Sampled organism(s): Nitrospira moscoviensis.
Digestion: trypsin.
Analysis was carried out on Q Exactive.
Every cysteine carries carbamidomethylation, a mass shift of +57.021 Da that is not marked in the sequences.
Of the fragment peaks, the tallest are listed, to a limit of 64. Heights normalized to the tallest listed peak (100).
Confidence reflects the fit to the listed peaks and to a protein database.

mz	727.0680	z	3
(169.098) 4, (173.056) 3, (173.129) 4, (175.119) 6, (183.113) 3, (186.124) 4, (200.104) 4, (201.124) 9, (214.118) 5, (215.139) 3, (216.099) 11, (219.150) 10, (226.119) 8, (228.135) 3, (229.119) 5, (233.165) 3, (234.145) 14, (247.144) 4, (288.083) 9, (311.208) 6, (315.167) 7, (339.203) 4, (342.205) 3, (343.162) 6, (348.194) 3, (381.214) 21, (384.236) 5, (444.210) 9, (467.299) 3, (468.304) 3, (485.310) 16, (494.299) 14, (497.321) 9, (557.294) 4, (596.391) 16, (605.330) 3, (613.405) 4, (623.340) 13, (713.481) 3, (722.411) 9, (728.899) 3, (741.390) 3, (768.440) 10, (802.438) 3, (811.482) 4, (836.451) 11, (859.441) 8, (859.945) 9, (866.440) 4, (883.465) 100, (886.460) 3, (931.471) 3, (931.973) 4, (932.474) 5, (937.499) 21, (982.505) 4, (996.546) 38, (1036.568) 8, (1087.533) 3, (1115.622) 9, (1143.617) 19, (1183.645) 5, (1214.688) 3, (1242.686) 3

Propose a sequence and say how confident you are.
RVQLVGDDIFVTNVEIFSK (almost certain)

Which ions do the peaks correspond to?
| m/z | ion |
|---|---|
| 173.056 | internal GD |
| 173.129 | internal VT-CO |
| 183.113 | internal VT-H2O |
| 186.124 | internal NV-CO |
| 201.124 | internal VT |
| 214.118 | internal NV |
| 216.099 | internal TN |
| 219.150 | internal FV-CO |
| 228.135 | internal VQ |
| 229.119 | internal DI |
| 234.145 | y2 |
| 247.144 | internal FV |
| 288.083 | internal GDD |
| 315.167 | internal VTN |
| 342.205 | internal VEI |
| 343.162 | internal NVE |
| 348.194 | internal FVT |
| 381.214 | y3 |
| 384.236 | b3 |
| 444.210 | internal TNVE |
| 494.299 | y4 |
| 497.321 | b4 |
| 596.391 | b5 |
| 605.330 | y5-H2O |
| 623.340 | y5 |
| 722.411 | y6 |
| 768.440 | b7 |
| 836.451 | y7 |
| 866.440 | b8-NH3 |
| 883.465 | b8 |
| 937.499 | y8 |
| 996.546 | b9 |
| 1036.568 | y9 |
| 1115.622 | a10 |
| 1143.617 | b10 |
| 1183.645 | y10 |
| 1214.688 | a11 |
| 1242.686 | b11 |

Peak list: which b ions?
b3, b4, b5, b7, b8, b9, b10 and b11.

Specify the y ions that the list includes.
y2, y3, y4, y5, y6, y7, y8, y9 and y10.

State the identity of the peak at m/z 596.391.
m/z 596.391: b5, the first 5 residues (RVQLV), charge 1+.